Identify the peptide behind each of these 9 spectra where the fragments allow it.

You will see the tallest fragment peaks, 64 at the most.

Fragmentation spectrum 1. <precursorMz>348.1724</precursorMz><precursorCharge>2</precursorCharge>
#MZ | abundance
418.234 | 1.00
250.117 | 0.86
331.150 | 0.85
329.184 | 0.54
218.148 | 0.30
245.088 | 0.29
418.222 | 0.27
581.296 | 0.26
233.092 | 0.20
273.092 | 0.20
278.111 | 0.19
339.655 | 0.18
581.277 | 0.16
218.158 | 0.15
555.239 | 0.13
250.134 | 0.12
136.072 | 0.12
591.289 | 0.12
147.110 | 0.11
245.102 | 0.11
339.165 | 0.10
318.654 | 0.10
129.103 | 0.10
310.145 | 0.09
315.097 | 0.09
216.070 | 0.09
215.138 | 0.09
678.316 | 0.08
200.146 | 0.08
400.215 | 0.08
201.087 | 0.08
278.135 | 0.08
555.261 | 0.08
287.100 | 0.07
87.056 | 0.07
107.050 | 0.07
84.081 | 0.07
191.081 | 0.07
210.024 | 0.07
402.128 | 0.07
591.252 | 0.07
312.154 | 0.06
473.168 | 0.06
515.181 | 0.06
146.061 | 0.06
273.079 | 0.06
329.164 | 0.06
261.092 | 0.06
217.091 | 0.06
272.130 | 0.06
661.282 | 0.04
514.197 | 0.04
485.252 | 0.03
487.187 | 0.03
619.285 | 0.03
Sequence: no reliable match

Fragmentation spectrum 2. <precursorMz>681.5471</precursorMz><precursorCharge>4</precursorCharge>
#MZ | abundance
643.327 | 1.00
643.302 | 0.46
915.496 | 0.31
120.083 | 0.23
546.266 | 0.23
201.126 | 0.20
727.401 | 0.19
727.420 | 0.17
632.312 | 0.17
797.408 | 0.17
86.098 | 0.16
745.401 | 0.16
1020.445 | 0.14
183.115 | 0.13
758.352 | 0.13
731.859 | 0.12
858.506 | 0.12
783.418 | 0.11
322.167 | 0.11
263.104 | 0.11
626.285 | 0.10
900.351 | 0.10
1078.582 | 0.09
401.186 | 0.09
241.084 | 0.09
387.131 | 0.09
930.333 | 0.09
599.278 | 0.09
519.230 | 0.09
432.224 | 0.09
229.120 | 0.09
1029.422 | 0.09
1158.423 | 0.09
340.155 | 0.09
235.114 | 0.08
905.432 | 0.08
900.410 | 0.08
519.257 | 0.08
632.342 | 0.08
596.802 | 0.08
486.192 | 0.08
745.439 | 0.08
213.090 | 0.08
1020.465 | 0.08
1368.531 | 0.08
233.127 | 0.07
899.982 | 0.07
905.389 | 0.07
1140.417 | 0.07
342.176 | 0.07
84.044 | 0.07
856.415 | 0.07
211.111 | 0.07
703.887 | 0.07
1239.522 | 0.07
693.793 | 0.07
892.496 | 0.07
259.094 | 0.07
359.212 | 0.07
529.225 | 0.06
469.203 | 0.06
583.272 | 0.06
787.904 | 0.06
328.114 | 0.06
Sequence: no confident match

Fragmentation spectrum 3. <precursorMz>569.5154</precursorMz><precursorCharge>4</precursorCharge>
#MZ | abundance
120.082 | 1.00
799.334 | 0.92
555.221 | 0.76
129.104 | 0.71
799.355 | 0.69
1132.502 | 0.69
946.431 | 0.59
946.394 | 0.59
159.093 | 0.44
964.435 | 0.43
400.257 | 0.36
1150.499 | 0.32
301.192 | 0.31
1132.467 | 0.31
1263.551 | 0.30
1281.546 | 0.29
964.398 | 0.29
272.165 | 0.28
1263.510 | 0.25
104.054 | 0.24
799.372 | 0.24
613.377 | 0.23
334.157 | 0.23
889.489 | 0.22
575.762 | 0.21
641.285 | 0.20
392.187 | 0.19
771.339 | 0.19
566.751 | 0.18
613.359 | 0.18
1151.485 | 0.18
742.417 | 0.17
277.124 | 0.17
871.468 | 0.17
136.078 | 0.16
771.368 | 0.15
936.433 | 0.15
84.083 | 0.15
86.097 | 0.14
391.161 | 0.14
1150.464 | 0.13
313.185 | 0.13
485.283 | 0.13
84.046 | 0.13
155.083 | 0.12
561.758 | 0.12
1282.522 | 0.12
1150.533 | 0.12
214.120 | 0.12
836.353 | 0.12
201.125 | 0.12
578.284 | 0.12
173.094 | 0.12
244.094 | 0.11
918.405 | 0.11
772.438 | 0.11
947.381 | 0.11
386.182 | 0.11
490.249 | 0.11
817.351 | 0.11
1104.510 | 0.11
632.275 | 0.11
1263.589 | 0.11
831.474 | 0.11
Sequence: no confident match

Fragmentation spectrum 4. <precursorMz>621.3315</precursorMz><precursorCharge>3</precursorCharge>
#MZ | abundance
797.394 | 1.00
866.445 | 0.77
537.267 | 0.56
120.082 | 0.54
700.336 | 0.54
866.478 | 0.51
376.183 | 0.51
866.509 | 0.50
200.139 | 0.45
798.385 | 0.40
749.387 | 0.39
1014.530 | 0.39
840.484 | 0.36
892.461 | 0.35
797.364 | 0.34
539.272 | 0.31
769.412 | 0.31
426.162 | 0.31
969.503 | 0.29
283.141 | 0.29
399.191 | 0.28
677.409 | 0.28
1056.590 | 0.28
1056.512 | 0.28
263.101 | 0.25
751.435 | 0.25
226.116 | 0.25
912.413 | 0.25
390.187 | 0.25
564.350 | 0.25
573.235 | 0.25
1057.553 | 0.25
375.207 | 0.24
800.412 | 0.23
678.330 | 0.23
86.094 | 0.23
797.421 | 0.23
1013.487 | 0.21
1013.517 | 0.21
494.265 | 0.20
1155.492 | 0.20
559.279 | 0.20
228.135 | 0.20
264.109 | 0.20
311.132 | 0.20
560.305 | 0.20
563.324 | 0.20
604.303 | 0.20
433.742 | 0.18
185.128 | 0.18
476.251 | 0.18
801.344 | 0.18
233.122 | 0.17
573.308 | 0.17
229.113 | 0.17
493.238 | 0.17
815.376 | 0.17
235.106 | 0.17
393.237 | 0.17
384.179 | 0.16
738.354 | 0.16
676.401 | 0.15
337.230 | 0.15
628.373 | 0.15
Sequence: not identified

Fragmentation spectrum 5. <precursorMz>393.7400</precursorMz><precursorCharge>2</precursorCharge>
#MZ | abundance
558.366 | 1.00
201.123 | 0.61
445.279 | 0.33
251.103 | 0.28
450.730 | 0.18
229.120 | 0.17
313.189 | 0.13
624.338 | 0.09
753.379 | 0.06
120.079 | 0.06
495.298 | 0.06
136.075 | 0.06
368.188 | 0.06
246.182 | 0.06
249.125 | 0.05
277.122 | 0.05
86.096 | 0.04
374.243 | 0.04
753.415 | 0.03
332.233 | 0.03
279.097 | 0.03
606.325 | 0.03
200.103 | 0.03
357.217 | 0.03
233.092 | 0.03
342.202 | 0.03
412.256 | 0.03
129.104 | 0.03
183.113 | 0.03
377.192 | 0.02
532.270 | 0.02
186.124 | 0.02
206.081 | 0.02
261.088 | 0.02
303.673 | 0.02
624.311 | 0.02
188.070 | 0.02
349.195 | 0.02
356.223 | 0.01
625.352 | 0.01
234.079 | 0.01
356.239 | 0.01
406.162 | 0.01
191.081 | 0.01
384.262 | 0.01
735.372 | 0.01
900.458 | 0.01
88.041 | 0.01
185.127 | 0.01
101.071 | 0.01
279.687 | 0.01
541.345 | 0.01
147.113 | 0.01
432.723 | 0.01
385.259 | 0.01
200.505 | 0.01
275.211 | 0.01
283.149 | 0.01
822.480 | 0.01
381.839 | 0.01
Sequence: DILAQVK
Est. probability: 0.70
Peak assignments:
y1: 147.113
y2: 246.182
y3: 374.243
y4: 445.279
y5: 558.366
y5++: 279.687
b2: 229.120
b3: 342.202
y1-H2O: 129.104
y3-NH3: 357.217
y5-NH3: 541.345
a1: 88.041
a2: 201.123
int. AQ: 200.103
int. LAQ: 313.189
int. LAQV: 412.256
immonium L/I: 86.096
immonium Q: 101.071

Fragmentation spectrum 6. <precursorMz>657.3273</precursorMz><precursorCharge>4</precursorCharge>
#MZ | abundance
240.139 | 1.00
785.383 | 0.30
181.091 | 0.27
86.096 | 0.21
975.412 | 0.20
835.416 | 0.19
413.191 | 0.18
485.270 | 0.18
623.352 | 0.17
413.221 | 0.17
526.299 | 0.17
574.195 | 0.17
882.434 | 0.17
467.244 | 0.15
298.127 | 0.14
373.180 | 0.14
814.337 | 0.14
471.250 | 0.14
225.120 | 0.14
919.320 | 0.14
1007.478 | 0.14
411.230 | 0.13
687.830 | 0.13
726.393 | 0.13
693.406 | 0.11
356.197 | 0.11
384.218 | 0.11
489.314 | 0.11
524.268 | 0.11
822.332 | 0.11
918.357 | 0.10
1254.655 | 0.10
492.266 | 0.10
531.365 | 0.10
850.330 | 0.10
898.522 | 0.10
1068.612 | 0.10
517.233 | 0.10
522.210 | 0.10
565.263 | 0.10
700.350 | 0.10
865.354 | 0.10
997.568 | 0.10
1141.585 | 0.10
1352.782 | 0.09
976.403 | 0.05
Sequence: no peptide assigned

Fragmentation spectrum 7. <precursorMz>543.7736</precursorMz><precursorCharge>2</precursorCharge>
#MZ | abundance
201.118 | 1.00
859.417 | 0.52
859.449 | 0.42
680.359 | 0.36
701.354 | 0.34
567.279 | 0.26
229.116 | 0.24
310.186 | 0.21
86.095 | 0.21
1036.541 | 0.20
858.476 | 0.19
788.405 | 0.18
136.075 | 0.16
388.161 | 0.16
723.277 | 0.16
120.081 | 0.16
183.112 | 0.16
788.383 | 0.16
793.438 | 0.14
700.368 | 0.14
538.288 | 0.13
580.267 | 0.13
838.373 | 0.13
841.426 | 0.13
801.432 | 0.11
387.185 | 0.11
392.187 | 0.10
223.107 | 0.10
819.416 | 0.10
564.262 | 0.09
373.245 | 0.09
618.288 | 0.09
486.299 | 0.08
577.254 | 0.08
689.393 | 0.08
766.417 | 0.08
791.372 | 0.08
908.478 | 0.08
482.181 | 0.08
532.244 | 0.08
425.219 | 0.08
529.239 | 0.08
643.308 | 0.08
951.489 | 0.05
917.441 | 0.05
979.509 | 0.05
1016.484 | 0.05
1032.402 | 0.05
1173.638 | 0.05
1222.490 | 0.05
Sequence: not identified

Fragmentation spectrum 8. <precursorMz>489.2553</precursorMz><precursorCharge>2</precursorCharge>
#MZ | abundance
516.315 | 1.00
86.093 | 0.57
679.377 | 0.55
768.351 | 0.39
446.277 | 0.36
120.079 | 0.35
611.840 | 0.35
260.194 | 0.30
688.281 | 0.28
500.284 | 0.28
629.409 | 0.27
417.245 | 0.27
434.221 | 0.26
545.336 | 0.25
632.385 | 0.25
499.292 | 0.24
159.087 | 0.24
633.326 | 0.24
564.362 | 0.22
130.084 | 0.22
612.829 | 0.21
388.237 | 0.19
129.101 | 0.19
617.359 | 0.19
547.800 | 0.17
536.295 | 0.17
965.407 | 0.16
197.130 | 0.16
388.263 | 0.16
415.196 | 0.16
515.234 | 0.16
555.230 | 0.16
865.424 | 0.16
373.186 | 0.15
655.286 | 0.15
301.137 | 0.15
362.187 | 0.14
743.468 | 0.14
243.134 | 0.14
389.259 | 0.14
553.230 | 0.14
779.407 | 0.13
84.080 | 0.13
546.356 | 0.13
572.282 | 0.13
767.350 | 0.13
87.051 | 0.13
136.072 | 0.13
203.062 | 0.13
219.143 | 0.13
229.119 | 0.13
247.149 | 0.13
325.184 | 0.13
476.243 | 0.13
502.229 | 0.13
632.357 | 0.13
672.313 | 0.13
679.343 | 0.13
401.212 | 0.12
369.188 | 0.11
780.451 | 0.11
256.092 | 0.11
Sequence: not identified

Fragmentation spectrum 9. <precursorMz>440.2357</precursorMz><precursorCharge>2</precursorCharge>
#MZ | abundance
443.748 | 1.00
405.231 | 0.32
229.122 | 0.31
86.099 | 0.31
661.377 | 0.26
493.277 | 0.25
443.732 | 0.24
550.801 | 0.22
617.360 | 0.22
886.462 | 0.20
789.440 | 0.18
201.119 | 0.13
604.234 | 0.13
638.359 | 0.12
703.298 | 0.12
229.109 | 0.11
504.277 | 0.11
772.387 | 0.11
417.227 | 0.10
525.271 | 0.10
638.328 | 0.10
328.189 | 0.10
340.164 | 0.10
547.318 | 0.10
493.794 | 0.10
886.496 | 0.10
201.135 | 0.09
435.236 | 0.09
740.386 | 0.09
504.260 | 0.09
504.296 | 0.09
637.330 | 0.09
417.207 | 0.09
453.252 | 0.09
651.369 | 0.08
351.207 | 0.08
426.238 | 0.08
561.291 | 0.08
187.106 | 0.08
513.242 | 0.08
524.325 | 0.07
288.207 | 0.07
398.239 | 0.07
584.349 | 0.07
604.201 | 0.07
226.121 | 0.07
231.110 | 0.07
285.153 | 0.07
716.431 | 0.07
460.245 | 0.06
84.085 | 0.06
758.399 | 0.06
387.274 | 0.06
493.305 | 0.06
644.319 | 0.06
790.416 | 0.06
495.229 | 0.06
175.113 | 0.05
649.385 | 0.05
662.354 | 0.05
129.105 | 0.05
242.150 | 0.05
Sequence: no reliable match

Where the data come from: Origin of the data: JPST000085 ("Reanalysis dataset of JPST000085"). The sample was sourced from Homo sapiens. Deep single-shot proteome profiling of a human induced pluripotent stem cell line using a two-meter monolithic silica C18 capillary column without prefractionation. There are no experimental groups; runs appear to be repeated analyses of three samples. iPSC (585A1) protein digest analysed without prefractionation on a 2-m monolithic silica C18 capillary column, TripleTOF 5600; searched with ProteinPilot, X!Tandem and Comet against UniProt/Swiss-Prot human, 1% FDR. Enzymatic digestion was performed using trypsin. The experiment used TripleTOF 5600 as its mass spectrometer.